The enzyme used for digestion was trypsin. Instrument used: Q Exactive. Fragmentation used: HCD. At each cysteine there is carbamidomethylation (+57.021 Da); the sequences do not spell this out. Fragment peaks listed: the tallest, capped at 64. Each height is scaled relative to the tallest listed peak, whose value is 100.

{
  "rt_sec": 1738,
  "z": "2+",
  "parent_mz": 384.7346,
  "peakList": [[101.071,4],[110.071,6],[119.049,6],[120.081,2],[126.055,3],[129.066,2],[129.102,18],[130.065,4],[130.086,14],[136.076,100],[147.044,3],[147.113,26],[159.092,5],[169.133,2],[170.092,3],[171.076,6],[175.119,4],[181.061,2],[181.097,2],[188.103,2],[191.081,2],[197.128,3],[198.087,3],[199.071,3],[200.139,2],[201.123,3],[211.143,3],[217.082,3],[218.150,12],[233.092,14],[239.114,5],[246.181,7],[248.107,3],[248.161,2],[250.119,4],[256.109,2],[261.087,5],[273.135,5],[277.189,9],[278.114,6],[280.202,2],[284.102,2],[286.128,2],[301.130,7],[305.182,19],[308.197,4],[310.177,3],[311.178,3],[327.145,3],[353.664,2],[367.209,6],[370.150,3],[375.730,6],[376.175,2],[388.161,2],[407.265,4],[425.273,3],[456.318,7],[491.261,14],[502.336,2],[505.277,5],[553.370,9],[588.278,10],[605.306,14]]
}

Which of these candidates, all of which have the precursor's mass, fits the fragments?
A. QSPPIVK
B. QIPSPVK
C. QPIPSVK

Candidate A. Ion types: b and y; matched: 5 for A, 2 for B and 2 for C.

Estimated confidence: 95%
What each peak is: 147.113 = y1 | 129.102 = y1-H2O | 130.086 = y1-NH3 | 553.370 = y5 | 277.189 = y5^2 | 456.318 = y4 | 246.181 = y2 | 375.730 = parent-H2O^2 | 505.277 = b5-H2O | 407.265 = int PPIV | 308.197 = int PPI | 101.071 = a1 | 199.071 = b2-NH3 | 198.087 = b2-H2O | 188.103 = a2